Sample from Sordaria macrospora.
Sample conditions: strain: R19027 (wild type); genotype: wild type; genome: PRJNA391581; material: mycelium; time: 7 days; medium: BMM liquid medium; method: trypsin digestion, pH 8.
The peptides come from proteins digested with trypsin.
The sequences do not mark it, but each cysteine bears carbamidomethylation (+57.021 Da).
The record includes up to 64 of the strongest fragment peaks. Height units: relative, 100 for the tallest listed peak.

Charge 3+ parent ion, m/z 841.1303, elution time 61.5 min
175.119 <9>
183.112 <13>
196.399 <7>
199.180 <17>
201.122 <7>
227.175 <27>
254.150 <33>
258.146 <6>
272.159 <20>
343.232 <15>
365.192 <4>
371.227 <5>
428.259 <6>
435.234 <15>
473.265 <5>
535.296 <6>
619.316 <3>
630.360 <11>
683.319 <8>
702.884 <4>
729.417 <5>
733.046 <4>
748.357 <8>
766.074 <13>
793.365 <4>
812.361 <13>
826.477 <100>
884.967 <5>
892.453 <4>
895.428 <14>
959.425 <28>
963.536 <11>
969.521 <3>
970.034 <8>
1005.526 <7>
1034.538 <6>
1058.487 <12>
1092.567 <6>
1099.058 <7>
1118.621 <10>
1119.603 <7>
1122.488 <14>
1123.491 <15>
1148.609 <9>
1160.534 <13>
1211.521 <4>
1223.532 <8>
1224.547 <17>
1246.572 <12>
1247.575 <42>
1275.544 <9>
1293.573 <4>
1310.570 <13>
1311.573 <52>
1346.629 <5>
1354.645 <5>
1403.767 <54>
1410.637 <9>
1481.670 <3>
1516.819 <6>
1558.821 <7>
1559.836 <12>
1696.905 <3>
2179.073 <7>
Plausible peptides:
  LLVEEGLNHLPTIEHPVTTPVGR 0.99
PTMs: none | Calculated mass: 2520.3700 Da | Precursor mass error: -0.4 ppm | Explained intensity: 41% | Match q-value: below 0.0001 | Observed mass: 2520.369 Da
Peaks accounted for:
175.119 <9> <y1>
183.112 <13> <?>
196.399 <7> <?>
199.180 <17> <a2>
201.122 <7> <?>
227.175 <27> <b2>
254.150 <33> <int. PVG>
258.146 <6> <?>
272.159 <20> <?>
343.232 <15> <?>
365.192 <4> <int. LNH>
371.227 <5> <?>
428.259 <6> <y4>
435.234 <15> <?>
473.265 <5> <y9-H2O^2>
535.296 <6> <?>
619.316 <3> <?>
630.360 <11> <y6>
683.319 <8> <?>
702.884 <4> <?>
729.417 <5> <y7>
733.046 <4> <?>
748.357 <8> <?>
766.074 <13> <?>
793.365 <4> <?>
812.361 <13> <?>
826.477 <100> <y8>
884.967 <5> <?>
892.453 <4> <?>
895.428 <14> <?>
959.425 <28> <?>
963.536 <11> <y9>
969.521 <3> <y18^2>
970.034 <8> <?>
1005.526 <7> <b9>
1034.538 <6> <?>
1058.487 <12> <?>
1092.567 <6> <y10>
1099.058 <7> <?>
1118.621 <10> <b10>
1119.603 <7> <?>
1122.488 <14> <?>
1123.491 <15> <?>
1148.609 <9> <?>
1160.534 <13> <?>
1211.521 <4> <?>
1223.532 <8> <?>
1224.547 <17> <?>
1246.572 <12> <?>
1247.575 <42> <?>
1275.544 <9> <?>
1293.573 <4> <?>
1310.570 <13> <?>
1311.573 <52> <?>
1346.629 <5> <?>
1354.645 <5> <?>
1403.767 <54> <y13>
1410.637 <9> <?>
1481.670 <3> <?>
1516.819 <6> <y14>
1558.821 <7> <b14>
1559.836 <12> <b14 iso1>
1696.905 <3> <?>
2179.073 <7> <y20-NH3>
Another precursor seems to contribute: ISAVSTYFETM(ox)PYR (2+), giving b2 201.122, b3 272.159, b4 371.227, y3 435.234, y5 683.319, y6 812.361, y7 959.425, y8 1122.488, y9 1223.532, y10 1310.570